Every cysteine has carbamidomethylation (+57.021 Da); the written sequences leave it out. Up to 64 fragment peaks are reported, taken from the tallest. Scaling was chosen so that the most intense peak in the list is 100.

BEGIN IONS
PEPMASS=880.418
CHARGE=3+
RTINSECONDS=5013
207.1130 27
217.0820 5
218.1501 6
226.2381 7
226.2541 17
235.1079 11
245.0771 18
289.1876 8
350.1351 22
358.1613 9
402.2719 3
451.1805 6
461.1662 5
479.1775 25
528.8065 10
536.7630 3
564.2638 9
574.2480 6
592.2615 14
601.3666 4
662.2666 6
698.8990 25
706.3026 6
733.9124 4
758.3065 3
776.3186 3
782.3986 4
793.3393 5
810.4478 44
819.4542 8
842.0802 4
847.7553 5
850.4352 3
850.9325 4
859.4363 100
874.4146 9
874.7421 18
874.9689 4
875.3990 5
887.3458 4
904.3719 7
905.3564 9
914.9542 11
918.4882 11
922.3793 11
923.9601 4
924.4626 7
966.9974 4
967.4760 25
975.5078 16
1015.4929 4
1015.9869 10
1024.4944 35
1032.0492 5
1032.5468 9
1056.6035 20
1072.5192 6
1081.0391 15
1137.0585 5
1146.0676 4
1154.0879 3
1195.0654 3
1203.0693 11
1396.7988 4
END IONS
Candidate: SFDELNSEPGS[Phospho]PSRPGTSIGAAIAAK
ID confidence: 99%
Alternatives: none close
PTMs: phosphorylation on S11 | Calculated monoisotopic mass: 2638.2276 Da | Matched intensity: 90%
Peaks accounted for:
* 207.1130 = a2
* 217.0820 = internal SE
* 218.1501 = y2
* 235.1079 = b2
* 245.0771 = internal DE
* 289.1876 = y3
* 350.1351 = b3
* 358.1613 = internal DEL
* 402.2719 = y4
* 451.1805 = a4
* 461.1662 = b4-H2O
* 479.1775 = b4
* 528.8065 = y12^2
* 564.2638 = a5
* 574.2480 = b5-H2O
* 592.2615 = b5
* 601.3666 = y7
* 662.2666 = internal PGS[Phospho]PSR
* 698.8990 = y15^2
* 706.3026 = b6
* 782.3986 = y16^2
* 793.3393 = b7
* 810.4478 = y18-H3PO4^2
* 847.7553 = precursor-H3PO4^3
* 850.4352 = y18-H2O^2
* 850.9325 = y18-H2O^2 iso1
* 859.4363 = y18^2
* 874.4146 = precursor-H2O^3
* 874.7421 = precursor-NH3^3
* 874.9689 = y19-H3PO4^2
* 904.3719 = b8-H2O
* 905.3564 = b8-NH3
* 914.9542 = y19-H2O^2
* 918.4882 = y20-H3PO4^2
* 922.3793 = b8
* 923.9601 = y19^2
* 924.4626 = y19^2 iso1
* 967.4760 = y20^2
* 975.5078 = y21-H3PO4^2
* 1015.4929 = y21-H2O^2
* 1015.9869 = y21-NH3^2
* 1024.4944 = y21^2
* 1032.0492 = y22-H3PO4^2
* 1032.5468 = y22-H3PO4^2 iso1
* 1056.6035 = y12
* 1072.5192 = y22-NH3^2
* 1081.0391 = y22^2
* 1154.0879 = y24-H3PO4^2
* 1203.0693 = y24^2
* 1396.7988 = y15

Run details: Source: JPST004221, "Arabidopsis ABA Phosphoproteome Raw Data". In terms of species, the sample is from Arabidopsis thaliana. The enzyme used for digestion was trypsin. Acquired on Q Exactive with HCD.